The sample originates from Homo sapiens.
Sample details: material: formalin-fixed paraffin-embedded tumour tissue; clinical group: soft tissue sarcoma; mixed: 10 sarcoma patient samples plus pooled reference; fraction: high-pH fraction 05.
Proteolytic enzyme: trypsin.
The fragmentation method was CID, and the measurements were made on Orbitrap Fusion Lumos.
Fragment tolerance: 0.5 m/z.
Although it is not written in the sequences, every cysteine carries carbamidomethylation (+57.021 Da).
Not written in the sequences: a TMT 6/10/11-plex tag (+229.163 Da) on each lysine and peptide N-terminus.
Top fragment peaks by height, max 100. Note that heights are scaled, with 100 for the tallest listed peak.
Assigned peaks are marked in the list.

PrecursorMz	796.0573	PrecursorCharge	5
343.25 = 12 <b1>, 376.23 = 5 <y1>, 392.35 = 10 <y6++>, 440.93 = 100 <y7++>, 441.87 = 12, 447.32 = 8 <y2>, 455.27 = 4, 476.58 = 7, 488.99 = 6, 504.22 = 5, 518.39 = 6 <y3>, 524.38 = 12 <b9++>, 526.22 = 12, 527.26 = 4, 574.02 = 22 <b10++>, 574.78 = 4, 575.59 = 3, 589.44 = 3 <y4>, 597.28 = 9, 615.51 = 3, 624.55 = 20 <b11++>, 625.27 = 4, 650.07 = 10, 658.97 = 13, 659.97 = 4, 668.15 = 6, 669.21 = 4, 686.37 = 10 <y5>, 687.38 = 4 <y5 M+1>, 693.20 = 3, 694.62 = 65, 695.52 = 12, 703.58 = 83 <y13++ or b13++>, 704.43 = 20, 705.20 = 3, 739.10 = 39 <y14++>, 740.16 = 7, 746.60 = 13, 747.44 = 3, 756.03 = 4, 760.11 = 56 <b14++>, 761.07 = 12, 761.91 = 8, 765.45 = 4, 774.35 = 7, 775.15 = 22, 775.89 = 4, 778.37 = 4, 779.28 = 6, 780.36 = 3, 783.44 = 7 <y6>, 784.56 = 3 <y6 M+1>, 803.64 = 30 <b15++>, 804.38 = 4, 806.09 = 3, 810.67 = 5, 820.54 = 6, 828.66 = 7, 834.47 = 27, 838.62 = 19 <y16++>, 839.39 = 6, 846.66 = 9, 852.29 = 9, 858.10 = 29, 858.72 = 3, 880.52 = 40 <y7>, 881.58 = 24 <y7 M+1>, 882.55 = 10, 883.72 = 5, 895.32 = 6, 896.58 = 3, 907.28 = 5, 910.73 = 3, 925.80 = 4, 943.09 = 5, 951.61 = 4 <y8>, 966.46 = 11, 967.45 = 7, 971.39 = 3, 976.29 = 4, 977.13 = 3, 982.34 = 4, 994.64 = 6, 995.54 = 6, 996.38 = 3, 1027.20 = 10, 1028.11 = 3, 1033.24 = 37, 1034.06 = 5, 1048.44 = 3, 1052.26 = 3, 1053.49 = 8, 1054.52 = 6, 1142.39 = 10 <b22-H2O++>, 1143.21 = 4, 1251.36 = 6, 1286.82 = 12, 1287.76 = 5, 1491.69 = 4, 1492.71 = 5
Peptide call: LPPGVDPAAVTSALSPEGVLSIQAAPASAQAPPPAAAK (90%)
Chemical formula: C173[13C]8H297N43[15N]2O54; Calculated mass: 3975.2087 Da; Backbone bonds with an ion: 16 of 37; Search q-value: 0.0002; Protein: Heat shock protein beta-6 (HSPB6, O14558); Location: 123-160; Observed mass: 3975.250 Da